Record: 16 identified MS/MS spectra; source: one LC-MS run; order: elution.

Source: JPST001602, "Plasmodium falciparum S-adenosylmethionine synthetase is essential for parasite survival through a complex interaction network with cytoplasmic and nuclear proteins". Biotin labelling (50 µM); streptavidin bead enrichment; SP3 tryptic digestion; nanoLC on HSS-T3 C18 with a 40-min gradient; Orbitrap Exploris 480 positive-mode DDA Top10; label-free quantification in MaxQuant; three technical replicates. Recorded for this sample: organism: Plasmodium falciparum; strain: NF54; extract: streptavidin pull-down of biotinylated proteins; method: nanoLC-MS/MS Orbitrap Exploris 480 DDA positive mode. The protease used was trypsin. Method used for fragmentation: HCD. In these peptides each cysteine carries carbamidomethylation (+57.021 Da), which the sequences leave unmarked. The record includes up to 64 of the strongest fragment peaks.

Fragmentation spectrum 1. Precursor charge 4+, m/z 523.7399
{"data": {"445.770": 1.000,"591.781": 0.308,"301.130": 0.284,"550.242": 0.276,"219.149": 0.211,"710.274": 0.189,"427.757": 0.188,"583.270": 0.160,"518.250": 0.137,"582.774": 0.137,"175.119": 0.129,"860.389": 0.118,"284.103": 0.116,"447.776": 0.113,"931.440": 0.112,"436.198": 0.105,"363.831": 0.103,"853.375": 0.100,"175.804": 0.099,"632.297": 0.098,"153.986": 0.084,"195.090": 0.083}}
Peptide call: YHSSVLHQTEVTCNTCR, highly likely, 90%
Elemental formula: C85H134N28O30S2
Precursor mass error: +2.0 ppm
Matched intensity: 42%
Measured neutral mass: 2090.930 Da
Order taken from the database: Y1-H2, S3-E10, V11-T12, T15-C16
Ions assigned: 175.119 is y1 | 436.198 is y3 | 550.242 is y4 | 710.274 is y5 | 301.130 is b2 | 591.781 is b10²⁺ | 518.250 is b9-H2O²⁺ | 582.774 is b10-H2O²⁺ | 583.270 is b10-NH3²⁺

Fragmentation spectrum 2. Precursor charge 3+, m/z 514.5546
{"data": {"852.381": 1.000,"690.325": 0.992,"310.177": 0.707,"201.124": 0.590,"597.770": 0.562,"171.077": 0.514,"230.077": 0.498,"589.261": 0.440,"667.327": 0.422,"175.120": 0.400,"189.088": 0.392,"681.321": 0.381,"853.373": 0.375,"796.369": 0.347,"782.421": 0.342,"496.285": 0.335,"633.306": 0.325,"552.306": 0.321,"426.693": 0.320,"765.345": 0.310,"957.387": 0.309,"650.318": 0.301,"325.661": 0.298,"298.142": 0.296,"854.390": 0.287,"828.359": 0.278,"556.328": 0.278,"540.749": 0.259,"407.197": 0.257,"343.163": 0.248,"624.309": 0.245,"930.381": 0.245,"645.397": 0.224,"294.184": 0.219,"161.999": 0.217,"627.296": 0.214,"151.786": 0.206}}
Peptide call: ESMNDLSDDKMEK, almost certain, 99%
Elemental formula: C60H100N16O27S2
Precursor mass error: +2.2 ppm
Matched intensity: 31%
Measured neutral mass: 1540.642 Da
Order taken from the database: E1-M3, D5-L6, D9-K10, M11-K13
Ions assigned: 407.197 is y3 | 650.318 is y5 | 325.661 is y5²⁺ | 765.345 is y6 | 852.381 is y7 | 426.693 is y7²⁺ | 540.749 is y9²⁺ | 597.770 is y10²⁺ | 589.261 is y10-NH3²⁺ | 189.088 is a2 | 343.163 is int. NDL

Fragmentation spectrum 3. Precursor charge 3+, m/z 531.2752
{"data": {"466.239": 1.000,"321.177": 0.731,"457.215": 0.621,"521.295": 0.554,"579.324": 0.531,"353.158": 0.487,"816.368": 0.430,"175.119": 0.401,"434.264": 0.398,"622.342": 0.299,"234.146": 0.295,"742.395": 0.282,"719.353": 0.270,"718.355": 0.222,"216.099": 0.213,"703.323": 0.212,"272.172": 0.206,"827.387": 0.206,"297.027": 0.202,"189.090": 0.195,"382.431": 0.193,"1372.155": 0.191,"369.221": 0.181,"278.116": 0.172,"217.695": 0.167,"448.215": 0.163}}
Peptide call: NTHIIYNNTSISSK, almost certain, 99%
Elemental formula: C68H110N20O24
Precursor mass error: +2.2 ppm
Matched intensity: 62%
Measured neutral mass: 1590.804 Da
Order taken from the database: N1-T2, S13-K14
Ions assigned: 234.146 is y2 | 321.177 is y3 | 434.264 is y4 | 521.295 is y5 | 622.342 is y6 | 216.099 is b2 | 353.158 is b3 | 466.239 is b4 | 579.324 is b5 | 742.395 is b6 | 719.353 is y7-NH3 | 189.090 is int. TS | 278.116 is int. YN

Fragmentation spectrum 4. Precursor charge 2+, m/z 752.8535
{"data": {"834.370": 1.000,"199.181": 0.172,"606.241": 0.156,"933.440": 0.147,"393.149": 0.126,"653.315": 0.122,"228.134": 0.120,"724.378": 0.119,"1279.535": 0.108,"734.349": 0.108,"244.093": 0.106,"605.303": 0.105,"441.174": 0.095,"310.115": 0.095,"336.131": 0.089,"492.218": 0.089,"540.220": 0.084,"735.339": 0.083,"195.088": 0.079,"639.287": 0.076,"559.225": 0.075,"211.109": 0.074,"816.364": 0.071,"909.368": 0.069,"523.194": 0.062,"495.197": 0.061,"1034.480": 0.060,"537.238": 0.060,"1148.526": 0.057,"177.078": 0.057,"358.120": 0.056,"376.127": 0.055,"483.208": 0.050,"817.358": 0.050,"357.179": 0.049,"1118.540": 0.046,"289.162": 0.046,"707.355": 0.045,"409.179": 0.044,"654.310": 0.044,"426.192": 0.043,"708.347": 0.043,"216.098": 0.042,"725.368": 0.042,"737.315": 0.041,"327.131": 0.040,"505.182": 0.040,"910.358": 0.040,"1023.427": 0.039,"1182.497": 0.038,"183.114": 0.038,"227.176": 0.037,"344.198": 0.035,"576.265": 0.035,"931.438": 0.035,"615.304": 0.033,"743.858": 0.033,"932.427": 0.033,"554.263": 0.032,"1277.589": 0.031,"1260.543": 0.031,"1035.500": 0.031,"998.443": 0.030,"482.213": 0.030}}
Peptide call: INENTVPMTNDEK, almost certain, 99%
Elemental formula: C61H101N17O25S
Precursor mass error: +3.3 ppm
Matched intensity: 40%
Measured neutral mass: 1503.692 Da
Order taken from the database: I1-N2, M8-K13
Ions assigned: 737.315 is y6 | 834.370 is y7 | 933.440 is y8 | 1034.480 is y9 | 1148.526 is y10 | 1277.589 is y11 | 639.287 is y11²⁺ | 228.134 is b2 | 357.179 is b3 | 816.364 is y7-H2O | 409.179 is y7-NH3²⁺ | 1260.543 is y11-NH3 | 211.109 is b2-NH3 | 554.263 is b5-H2O | 653.315 is b6-H2O | 654.310 is b6-NH3 | 743.858 is p-H2O²⁺

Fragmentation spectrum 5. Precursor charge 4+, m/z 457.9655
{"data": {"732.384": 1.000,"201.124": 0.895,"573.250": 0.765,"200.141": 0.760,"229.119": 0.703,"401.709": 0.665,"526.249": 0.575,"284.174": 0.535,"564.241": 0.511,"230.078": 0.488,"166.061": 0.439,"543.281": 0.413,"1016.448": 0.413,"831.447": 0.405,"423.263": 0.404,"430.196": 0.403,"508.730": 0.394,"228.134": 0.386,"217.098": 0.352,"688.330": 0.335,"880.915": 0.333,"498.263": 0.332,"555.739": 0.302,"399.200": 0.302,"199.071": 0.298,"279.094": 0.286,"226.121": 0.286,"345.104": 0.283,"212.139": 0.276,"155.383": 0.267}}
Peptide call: IDDNIIENDEMKDHK, highly likely, 90%
Elemental formula: C75H121N21O30S
Precursor mass error: +1.1 ppm
Matched intensity: 35%
Measured neutral mass: 1827.833 Da
Order taken from the database: I1-D2, D3-I6, N8-K12, H14-K15
Ions assigned: 284.174 is y2 | 399.200 is y3 | 1016.448 is y8 | 508.730 is y8²⁺ | 573.250 is y9²⁺ | 229.119 is b2 | 564.241 is y9-H2O²⁺ | 201.124 is a2 | 345.104 is int. DDN

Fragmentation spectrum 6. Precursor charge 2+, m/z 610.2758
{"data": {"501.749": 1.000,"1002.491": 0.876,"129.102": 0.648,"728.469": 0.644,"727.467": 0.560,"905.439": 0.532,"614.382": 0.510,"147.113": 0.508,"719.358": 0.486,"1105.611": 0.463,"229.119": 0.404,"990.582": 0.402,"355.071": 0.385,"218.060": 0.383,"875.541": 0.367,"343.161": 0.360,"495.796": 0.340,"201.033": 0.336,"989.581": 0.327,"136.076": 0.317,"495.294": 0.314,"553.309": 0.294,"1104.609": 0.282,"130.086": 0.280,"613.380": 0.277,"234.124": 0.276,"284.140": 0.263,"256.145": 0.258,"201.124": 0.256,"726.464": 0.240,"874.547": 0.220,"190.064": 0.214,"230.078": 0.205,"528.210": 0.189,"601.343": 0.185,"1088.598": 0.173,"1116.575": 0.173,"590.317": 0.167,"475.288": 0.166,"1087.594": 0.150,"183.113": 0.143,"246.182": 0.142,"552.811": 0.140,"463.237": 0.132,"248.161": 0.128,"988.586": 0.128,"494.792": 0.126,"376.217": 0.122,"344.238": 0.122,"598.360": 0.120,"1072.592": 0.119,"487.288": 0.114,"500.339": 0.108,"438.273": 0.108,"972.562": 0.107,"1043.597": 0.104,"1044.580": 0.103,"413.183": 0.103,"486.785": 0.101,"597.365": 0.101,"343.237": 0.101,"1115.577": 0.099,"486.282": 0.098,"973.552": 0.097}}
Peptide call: GCPWEDVQTK, almost certain, 99%
Elemental formula: C52H78N14O18S
Precursor mass error: +2.6 ppm
Matched intensity: 36%
Measured neutral mass: 1218.537 Da
Order taken from the database: G1-C2
Ions assigned: 147.113 is y1 | 248.161 is y2 | 376.217 is y3 | 475.288 is y4 | 590.317 is y5 | 719.358 is y6 | 905.439 is y7 | 1002.491 is y8 | 501.749 is y8²⁺ | 218.060 is b2 | 129.102 is y1-H2O | 130.086 is y1-NH3 | 190.064 is a2 | 343.161 is int. DVQ | 413.183 is int. PWE | 528.210 is int. PWED

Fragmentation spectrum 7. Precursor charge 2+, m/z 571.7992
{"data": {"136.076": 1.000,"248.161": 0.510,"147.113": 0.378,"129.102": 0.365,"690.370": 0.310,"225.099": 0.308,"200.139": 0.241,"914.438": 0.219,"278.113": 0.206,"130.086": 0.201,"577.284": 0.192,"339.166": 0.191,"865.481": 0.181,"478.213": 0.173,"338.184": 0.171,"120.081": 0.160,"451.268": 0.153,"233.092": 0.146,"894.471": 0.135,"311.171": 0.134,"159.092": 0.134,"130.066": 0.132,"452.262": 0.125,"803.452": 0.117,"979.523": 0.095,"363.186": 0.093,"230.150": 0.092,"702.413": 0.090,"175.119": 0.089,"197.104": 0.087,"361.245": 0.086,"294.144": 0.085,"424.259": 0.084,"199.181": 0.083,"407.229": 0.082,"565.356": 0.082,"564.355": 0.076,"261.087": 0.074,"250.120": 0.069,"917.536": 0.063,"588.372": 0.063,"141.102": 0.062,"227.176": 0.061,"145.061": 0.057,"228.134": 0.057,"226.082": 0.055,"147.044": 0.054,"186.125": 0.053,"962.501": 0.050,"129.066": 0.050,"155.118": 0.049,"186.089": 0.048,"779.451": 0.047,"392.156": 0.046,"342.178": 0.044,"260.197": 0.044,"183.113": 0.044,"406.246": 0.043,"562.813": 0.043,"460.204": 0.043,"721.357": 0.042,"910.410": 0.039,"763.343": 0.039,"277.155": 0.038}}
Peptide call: YNYNNLLTK, almost certain, 99%
Elemental formula: C52H79N13O16
Precursor mass error: +6.2 ppm
Matched intensity: 42%
Measured neutral mass: 1141.584 Da
Order taken from the database: N5-L6
Ions assigned: 147.113 is y1 | 248.161 is y2 | 361.245 is y3 | 588.372 is y5 | 702.413 is y6 | 865.481 is y7 | 979.523 is y8 | 278.113 is b2 | 129.102 is y1-H2O | 130.086 is y1-NH3 | 230.150 is y2-H2O | 962.501 is y8-NH3 | 261.087 is b2-NH3 | 250.120 is a2 | 342.178 is int. NNL | 392.156 is int. NYN | 136.076 is imm Y

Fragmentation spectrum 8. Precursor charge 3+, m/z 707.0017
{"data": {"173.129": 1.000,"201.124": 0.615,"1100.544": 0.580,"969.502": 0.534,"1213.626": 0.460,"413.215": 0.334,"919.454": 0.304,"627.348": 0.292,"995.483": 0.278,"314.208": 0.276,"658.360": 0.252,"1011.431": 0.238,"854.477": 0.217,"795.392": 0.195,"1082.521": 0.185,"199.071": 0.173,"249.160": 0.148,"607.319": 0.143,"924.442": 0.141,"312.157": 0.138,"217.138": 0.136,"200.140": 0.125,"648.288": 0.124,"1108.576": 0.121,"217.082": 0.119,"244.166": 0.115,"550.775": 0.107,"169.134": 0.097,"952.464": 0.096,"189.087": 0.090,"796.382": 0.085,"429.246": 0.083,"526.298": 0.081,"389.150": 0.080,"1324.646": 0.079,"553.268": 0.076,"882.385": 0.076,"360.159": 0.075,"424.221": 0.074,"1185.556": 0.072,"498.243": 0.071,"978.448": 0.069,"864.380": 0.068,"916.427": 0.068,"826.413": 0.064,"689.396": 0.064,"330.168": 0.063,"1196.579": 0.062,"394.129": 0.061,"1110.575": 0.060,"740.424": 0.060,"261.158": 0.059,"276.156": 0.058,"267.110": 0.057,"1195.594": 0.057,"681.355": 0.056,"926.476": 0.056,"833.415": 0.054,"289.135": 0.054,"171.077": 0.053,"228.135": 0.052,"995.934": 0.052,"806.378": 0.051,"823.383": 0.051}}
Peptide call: KCLDMFSELAENKENYK, almost certain, 99%
Elemental formula: C91H143N23O31S2
Precursor mass error: +3.3 ppm
Matched intensity: 18%
Measured neutral mass: 2117.983 Da
Order taken from the database: L3-M5, N15-K17
Ions assigned: 424.221 is y3 | 553.268 is y4 | 681.355 is y5 | 795.392 is y6 | 924.442 is y7 | 995.483 is y8 | 498.243 is y8²⁺ | 1108.576 is y9 | 1324.646 is y11 | 995.934 is y16²⁺ | 289.135 is b2 | 648.288 is b5 | 882.385 is b7 | 1011.431 is b8 | 978.448 is y8-NH3 | 864.380 is b7-H2O

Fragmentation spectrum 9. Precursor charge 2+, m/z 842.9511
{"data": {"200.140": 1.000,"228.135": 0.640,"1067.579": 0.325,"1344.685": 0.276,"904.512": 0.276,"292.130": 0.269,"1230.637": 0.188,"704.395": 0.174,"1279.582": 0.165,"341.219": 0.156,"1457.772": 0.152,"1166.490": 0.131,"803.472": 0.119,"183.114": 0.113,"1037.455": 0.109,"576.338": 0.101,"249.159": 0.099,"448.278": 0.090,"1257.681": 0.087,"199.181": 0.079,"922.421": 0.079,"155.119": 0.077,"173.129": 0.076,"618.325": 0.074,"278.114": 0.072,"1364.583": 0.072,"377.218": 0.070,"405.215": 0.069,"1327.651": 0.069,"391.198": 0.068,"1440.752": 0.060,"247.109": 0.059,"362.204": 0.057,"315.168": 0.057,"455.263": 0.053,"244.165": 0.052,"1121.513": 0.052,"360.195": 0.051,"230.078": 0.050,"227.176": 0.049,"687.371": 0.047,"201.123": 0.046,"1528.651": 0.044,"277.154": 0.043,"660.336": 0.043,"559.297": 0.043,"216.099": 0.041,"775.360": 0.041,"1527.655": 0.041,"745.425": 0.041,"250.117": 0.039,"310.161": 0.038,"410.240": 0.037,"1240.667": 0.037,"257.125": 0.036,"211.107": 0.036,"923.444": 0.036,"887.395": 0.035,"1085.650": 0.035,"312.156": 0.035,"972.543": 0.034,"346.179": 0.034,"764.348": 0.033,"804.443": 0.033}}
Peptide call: NILNYYTVQQSTLK, almost certain, 99%
Elemental formula: C76H121N19O24
Precursor mass error: +2.6 ppm
Matched intensity: 66%
Measured neutral mass: 1683.888 Da
Order taken from the database: N1-I2, S11-K14
Ions assigned: 448.278 is y4 | 576.338 is y5 | 704.395 is y6 | 803.472 is y7 | 904.512 is y8 | 1067.579 is y9 | 1230.637 is y10 | 1344.685 is y11 | 1457.772 is y12 | 228.135 is b2 | 341.219 is b3 | 455.263 is b4 | 618.325 is b5 | 687.371 is y6-NH3 | 1327.651 is y11-NH3 | 1440.752 is y12-NH3 | 211.107 is b2-NH3 | 200.140 is a2 | 173.129 is int. TV-CO | 183.114 is int. TV-H2O | 199.181 is int. IL-CO | 201.123 is int. TV | 216.099 is int. QS | 227.176 is int. IL | 250.117 is int. NY-CO | 257.125 is int. QQ | 278.114 is int. NY | 391.198 is int. LNY

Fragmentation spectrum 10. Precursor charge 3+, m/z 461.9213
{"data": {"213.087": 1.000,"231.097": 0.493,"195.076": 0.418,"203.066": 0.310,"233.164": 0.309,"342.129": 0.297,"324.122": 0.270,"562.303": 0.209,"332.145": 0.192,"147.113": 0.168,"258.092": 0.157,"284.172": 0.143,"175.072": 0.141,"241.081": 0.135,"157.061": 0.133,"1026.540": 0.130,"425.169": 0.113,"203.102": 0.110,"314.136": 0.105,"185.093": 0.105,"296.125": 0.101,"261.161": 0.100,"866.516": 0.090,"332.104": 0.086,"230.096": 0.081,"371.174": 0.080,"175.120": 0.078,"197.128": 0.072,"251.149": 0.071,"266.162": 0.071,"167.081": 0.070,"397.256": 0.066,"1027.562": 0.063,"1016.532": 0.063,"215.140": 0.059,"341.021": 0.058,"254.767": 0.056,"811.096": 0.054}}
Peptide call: IFPCINEIIHK, almost certain, 99%
Elemental formula: C64H102N16O16S
Precursor mass error: +2.9 ppm
Matched intensity: 21%
Measured neutral mass: 1382.742 Da
Order taken from the database: I1-F2, I5-I8
Ions assigned: 147.113 is y1 | 284.172 is y2 | 397.256 is y3 | 866.516 is y7 | 1026.540 is y8 | 562.303 is y9²⁺ | 261.161 is b2 | 266.162 is y2-H2O | 233.164 is a2

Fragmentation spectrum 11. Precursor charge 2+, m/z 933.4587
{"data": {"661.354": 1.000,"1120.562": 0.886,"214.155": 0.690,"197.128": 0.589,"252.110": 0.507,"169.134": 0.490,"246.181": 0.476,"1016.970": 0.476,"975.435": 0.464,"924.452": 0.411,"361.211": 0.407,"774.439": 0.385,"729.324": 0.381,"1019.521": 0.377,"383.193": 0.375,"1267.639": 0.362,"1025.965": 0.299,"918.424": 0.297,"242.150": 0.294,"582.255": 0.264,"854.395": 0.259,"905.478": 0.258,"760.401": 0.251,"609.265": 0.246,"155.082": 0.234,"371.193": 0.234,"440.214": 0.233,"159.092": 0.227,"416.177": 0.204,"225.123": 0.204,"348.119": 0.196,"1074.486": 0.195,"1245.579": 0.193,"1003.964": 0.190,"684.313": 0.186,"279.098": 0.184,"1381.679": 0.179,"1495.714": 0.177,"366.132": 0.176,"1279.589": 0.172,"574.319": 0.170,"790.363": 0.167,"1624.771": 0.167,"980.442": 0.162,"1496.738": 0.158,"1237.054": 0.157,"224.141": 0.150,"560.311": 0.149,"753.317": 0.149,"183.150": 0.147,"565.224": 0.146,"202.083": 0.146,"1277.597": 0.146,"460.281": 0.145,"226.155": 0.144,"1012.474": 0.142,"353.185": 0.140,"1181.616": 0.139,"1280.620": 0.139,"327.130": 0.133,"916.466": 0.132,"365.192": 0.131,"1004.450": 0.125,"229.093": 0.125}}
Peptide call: QLENNFTNMISNVDVK, almost certain, 99%
Elemental formula: C79H128N22O28S
Precursor mass error: +2.1 ppm
Matched intensity: 48%
Measured neutral mass: 1864.903 Da
Order taken from the database: Q1-L2, V15-K16
Ions assigned: 246.181 is y2 | 361.211 is y3 | 460.281 is y4 | 574.319 is y5 | 661.354 is y6 | 774.439 is y7 | 905.478 is y8 | 1019.521 is y9 | 1120.562 is y10 | 1267.639 is y11 | 1381.679 is y12 | 1495.714 is y13 | 1624.771 is y14 | 242.150 is b2 | 371.193 is b3 | 224.141 is b2-H2O | 225.123 is b2-NH3 | 353.185 is b3-H2O | 582.255 is b5-NH3 | 729.324 is b6-NH3 | 214.155 is a2 | 924.452 is p-H2O²⁺ | 202.083 is int. SN | 229.093 is int. NN | 416.177 is int. SNVD

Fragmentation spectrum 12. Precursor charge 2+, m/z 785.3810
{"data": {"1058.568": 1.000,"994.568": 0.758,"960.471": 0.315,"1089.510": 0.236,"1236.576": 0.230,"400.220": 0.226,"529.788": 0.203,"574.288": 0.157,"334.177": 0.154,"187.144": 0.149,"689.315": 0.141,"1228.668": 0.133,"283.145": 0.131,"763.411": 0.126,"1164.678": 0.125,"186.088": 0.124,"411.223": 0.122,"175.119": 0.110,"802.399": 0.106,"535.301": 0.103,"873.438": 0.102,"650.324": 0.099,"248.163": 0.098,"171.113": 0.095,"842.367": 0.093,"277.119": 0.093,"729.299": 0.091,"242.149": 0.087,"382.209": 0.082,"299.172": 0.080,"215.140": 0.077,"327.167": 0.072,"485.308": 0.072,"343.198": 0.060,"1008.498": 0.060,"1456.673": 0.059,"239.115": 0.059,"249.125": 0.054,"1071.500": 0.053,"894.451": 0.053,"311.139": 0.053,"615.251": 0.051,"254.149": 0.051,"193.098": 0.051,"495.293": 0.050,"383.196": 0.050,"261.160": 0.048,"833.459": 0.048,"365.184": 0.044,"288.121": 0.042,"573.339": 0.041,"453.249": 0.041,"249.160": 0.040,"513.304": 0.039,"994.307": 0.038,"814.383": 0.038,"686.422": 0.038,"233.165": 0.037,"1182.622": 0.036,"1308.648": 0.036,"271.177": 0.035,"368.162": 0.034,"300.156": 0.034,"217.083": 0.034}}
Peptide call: LGYFESAIDYYTK, almost certain, 99%
Elemental formula: C75H104N14O23
Precursor mass error: +4.8 ppm
Matched intensity: 27%
Measured neutral mass: 1568.747 Da
Order taken from the database: T12-K13
Ions assigned: 248.163 is y2 | 411.223 is y3 | 574.288 is y4 | 689.315 is y5 | 802.399 is y6 | 873.438 is y7 | 960.471 is y8 | 1089.510 is y9 | 1236.576 is y10 | 1456.673 is y12 | 171.113 is b2 | 334.177 is b3 | 1071.500 is y9-H2O | 288.121 is int. ESA | 300.156 is int. AID | 368.162 is int. GYF
Probable co-eluting peptide: THDNFNLYNNNNMLDNFVR [z=3] - 175.119 is y1 | 239.115 is b2 | 535.301 is y4 | 615.251 is b5 | 650.324 is y5 | 729.299 is b6 | 763.411 is y6 | 894.451 is y7 | 1008.498 is y8

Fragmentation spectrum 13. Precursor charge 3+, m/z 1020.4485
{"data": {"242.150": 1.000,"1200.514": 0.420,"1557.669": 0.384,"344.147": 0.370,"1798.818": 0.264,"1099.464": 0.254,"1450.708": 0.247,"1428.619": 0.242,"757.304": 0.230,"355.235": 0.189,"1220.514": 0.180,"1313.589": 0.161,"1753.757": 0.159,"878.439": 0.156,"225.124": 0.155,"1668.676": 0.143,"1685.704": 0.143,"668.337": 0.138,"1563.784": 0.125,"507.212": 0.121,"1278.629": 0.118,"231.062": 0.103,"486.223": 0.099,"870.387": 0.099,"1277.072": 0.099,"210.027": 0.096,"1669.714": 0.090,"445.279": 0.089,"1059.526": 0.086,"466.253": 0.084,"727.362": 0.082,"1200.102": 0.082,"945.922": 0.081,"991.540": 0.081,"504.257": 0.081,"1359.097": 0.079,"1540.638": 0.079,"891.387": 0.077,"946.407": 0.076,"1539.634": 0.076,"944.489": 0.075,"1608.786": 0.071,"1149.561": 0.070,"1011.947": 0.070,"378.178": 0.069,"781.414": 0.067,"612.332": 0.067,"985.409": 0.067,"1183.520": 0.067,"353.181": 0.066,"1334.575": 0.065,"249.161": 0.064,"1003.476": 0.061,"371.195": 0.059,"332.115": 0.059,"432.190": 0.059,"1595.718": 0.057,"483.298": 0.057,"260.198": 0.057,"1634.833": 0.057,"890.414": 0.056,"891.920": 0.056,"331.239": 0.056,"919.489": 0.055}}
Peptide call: DDLYIGFVDMHGTNFCDDYITTGYAR, highly likely, 90%
Elemental formula: C135H191N33O45S2
Precursor mass error: +4.0 ppm
Matched intensity: 19%
Measured neutral mass: 3058.324 Da
Order taken from the database: G6-M10, G12-F15, C16-D17, T21-R26
Ions assigned: 668.337 is y6 | 781.414 is y7 | 944.489 is y8 | 1059.526 is y9 | 1334.575 is y11 | 1753.757 is y15 | 945.922 is y16²⁺ | 1220.514 is y21²⁺ | 1277.072 is y22²⁺ | 231.062 is b2 | 344.147 is b3 | 507.212 is b4
Probable co-eluting peptide: GYNAALGDTWIFNINTNR [z=2] - 504.257 is y4 | 991.540 is y8 | 1450.708 is y12 | 1634.833 is y14

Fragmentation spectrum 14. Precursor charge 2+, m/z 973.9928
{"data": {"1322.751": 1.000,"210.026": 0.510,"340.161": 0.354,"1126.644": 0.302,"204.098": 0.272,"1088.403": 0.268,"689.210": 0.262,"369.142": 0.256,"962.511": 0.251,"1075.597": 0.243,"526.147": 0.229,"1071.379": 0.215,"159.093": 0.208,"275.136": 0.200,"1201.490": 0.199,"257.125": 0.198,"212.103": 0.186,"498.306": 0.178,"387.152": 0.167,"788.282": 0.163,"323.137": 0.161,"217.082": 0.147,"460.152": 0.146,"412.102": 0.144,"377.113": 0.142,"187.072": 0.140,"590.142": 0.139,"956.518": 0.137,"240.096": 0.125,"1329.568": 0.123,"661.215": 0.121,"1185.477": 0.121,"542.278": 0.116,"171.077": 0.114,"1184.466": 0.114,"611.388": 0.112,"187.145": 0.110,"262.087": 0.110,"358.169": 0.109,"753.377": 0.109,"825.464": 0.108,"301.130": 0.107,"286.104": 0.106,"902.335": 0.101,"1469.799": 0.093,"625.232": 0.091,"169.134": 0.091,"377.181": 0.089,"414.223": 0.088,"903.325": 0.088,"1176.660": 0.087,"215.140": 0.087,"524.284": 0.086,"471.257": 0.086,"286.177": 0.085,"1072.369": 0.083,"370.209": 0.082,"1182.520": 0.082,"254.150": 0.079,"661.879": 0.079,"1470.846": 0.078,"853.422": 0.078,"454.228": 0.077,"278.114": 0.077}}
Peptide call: TDCTFPVGLMDVIHITK, almost certain, 99%
Elemental formula: C86H139N21O26S2
Precursor mass error: +3.5 ppm
Matched intensity: 24%
Measured neutral mass: 1945.971 Da
Order taken from the database: T1-D2, P6-V7, G8-L9, M10-V12, H14-K17
Ions assigned: 498.306 is y4 | 611.388 is y5 | 956.518 is y8 | 1126.644 is y10 | 1322.751 is y12 | 661.879 is y12²⁺ | 1469.799 is y13 | 217.082 is b2 | 377.113 is b3 | 625.232 is b5 | 460.152 is b4-H2O | 254.150 is int. PVG

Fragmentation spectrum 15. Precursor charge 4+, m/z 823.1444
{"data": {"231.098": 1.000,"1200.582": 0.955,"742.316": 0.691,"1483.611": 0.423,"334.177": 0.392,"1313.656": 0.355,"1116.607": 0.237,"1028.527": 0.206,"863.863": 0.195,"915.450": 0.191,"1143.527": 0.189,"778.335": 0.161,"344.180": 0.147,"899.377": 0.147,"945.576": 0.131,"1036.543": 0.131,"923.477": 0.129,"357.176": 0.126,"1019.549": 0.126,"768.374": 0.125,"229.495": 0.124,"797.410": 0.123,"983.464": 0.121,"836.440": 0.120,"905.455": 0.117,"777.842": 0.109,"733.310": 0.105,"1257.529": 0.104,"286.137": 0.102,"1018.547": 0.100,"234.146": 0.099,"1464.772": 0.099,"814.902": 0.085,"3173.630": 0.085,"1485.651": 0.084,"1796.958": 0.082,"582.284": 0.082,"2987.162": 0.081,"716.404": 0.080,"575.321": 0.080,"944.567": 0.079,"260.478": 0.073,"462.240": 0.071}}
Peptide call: TEIPNFNHLLSIIAGDAPEDDDDSKNSFSK, highly likely, 90%
Elemental formula: C142H217N37O53
Precursor mass error: +1.9 ppm
Matched intensity: 41%
Measured neutral mass: 3288.548 Da
Order taken from the database: T1-E2, P4-I13, G15-D16, P18-E19, S24-K25, N26-F28, S29-K30
Ions assigned: 234.146 is y2 | 582.284 is y5 | 797.410 is y7 | 1257.529 is y11 | 1483.611 is y13 | 742.316 is y13²⁺ | 777.842 is y14²⁺ | 863.863 is y16²⁺ | 899.377 is y17²⁺ | 231.098 is b2 | 344.180 is b3 | 733.310 is y13-H2O²⁺ | 357.176 is int. IAGD
Probable co-eluting peptide: YGLIGDIFSYEELK [z=2] - 334.177 is b3 | 915.450 is y7 | 1028.527 is y8 | 1200.582 is y10

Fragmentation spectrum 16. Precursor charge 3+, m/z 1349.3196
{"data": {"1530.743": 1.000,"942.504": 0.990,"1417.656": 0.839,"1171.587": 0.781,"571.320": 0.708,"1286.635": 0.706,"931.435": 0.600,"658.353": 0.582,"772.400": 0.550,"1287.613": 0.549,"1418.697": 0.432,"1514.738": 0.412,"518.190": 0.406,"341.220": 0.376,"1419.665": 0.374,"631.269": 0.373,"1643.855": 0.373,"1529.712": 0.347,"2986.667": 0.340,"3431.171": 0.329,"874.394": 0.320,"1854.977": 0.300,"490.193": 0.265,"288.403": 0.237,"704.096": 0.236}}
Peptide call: TDDWISNVEELNLSDTDEVNLILMDTQGLNSPNVNK, highly likely, 90%
Elemental formula: C171H273N45O66S
Precursor mass error: +6.4 ppm
Matched intensity: 67%
Measured neutral mass: 4044.937 Da
Order taken from the database: T1-W4, S6-L13, S14-L21, T26-Q27, G28-L29, P32-K36
Ions assigned: 571.320 is y5 | 658.353 is y6 | 772.400 is y7 | 942.504 is y9 | 1171.587 is y11 | 1286.635 is y12 | 1417.656 is y13 | 1530.743 is y14 | 1643.855 is y15 | 518.190 is b4 | 631.269 is b5 | 1529.712 is b13 | 490.193 is a4 | 341.220 is int. LNL